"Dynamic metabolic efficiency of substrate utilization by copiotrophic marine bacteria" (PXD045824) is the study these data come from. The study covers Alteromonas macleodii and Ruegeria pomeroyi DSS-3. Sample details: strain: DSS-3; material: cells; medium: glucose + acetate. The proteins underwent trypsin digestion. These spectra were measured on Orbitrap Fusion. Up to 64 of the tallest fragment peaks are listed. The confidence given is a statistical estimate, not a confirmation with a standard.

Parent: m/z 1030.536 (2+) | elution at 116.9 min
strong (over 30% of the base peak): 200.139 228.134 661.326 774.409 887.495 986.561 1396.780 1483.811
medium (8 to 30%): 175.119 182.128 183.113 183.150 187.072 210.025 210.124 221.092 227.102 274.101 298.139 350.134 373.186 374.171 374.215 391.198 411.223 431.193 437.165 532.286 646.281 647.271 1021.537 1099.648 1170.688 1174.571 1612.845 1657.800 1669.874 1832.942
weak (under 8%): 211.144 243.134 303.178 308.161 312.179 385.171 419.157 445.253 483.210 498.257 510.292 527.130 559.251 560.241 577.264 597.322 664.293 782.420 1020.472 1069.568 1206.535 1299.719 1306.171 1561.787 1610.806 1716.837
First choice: QVYGESPEALVLIESAAQR
Conf.: 99%
Lower-ranked matches: none in contention
Modified residues: none; Molecular formula: C90H146N24O31; Share of listed intensity explained: 82%; Backbone bonds with an ion: 17 of 18; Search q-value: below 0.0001; Source protein: Cytochrome c-type biogenesis protein CycH (cycH, Q5LQY3); Observed mass: 2059.057 Da; Order not shown by the fragments: Q1-V2
Labelled peaks: 1396.780 (y13), 887.495 (y8), 1483.811 (y14), 200.139 (a2), 228.134 (b2), 661.326 (y6), 986.561 (y9), 774.409 (y7), 532.286 (y5), 1669.874 (y16), 1832.942 (y17), 1170.688 (y11), 1099.648 (y10), 350.134 (int YGE), 175.119 (y1), 1021.537 (parent-H2O 2+), 210.124 (b2-H2O), 437.165 (int YGES), 374.171 (b3-NH3), 298.139 (int PEA), 431.193 (b4-NH3), 221.092 (int YG), 227.102 (int PE), 411.223 (int PEAL), 1612.845 (y15), 391.198 (b3), 646.281 (b6-H2O), 647.271 (b6-NH3), 274.101 (int GES), 373.186 (b3-H2O), 187.072 (int GE), 374.215 (y3), 510.292 (int PEALV), 577.264 (b5), 560.241 (b5-NH3), 559.251 (b5-H2O), 445.253 (y4), 385.171 (int SPEA), 1299.719 (y12), 664.293 (b6), 243.134 (int IE), 303.178 (y2)